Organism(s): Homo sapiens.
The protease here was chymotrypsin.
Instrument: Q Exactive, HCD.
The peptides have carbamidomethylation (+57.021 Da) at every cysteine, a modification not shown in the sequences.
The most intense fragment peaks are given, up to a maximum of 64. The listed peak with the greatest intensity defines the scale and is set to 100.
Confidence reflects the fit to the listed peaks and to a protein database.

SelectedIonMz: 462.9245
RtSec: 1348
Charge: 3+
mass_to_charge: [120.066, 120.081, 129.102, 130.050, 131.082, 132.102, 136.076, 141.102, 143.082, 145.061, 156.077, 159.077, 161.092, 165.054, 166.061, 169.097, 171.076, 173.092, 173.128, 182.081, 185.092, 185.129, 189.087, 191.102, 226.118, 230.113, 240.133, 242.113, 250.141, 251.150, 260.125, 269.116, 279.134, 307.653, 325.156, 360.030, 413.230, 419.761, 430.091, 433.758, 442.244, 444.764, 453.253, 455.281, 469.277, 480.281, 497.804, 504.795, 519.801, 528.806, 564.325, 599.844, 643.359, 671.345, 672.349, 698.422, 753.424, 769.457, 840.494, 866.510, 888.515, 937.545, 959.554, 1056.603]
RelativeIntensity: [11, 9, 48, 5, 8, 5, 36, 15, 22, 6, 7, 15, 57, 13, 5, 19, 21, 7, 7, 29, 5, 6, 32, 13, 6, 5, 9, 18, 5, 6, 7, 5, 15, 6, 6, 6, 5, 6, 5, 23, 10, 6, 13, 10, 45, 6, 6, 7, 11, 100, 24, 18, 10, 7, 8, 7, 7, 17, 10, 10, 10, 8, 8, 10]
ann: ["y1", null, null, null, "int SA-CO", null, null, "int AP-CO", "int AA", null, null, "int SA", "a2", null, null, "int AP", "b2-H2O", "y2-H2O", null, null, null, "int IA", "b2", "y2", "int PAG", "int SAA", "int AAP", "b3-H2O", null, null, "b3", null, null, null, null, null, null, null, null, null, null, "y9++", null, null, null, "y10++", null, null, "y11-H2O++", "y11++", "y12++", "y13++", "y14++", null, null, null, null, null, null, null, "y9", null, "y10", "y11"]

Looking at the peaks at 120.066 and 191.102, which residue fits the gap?
The gap is 71.036, which matches alanine (A), residue mass 71.037.

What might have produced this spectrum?
  TSAAPAGGDKKVIAT (99%)

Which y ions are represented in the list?
y1, y2, y9, y10, y11, y12, y13 and y14.

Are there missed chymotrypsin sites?
No site was missed.